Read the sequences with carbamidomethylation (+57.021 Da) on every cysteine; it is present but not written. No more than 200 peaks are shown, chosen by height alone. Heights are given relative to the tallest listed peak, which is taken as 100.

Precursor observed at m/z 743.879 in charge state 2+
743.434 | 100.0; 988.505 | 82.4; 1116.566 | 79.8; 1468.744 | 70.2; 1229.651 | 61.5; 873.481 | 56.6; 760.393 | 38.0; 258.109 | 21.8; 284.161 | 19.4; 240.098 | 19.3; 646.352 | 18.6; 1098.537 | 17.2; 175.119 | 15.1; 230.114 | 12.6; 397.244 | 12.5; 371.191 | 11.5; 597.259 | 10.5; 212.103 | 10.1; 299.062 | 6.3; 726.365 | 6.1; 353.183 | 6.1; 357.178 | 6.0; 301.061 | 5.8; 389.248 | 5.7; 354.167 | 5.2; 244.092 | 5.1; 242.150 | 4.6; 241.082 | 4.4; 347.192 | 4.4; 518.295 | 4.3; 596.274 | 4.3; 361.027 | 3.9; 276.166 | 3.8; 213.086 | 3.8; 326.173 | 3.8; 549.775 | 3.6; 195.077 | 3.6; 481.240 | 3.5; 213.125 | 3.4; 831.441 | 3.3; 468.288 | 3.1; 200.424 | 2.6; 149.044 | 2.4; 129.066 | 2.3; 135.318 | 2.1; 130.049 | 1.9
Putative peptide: QEIQDLNQELTR
Match confidence: 99%
PTMs: none; Chemical formula: C61H103N19O24; Theoretical neutral mass: 1485.7423 Da; Bond coverage: 10 of 11; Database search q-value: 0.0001; Residues the ladder does not order: Q1-E2
Annotation: 175.119: y1, 276.166: y2, 389.248: y3, 518.295: y4, 646.352: y5, 760.393: y6, 873.481: y7, 988.505: y8, 1116.566: y9, 1229.651: y10, 258.109: b2, 371.191: b3, 1098.537: y9-H2O, 549.775: y9-H2O^2, 240.098: b2-H2O, 241.082: b2-NH3, 353.183: b3-H2O, 354.167: b3-NH3, 481.240: b4-H2O, 596.274: b5-H2O, 597.259: b5-NH3, 230.114: a2, 242.150: int IQ, 244.092: int QD, 357.178: int IQD

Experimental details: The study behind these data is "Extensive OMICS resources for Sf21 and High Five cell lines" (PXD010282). The study covers Spodoptera frugiperda and Trichoplusia ni. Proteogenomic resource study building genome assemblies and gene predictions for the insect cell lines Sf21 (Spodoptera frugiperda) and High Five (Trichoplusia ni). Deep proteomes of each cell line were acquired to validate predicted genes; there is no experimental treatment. Experimental condition: strain: High Five; material: cells; extract: tryptic peptides, high pH reversed-phase prefractionated; method: MaxQuant Andromeda peak list, HCD FTMS. The protease here was trypsin. Peaks come from MaxQuant's processed lists, in which most multiply charged fragments are given as 1+.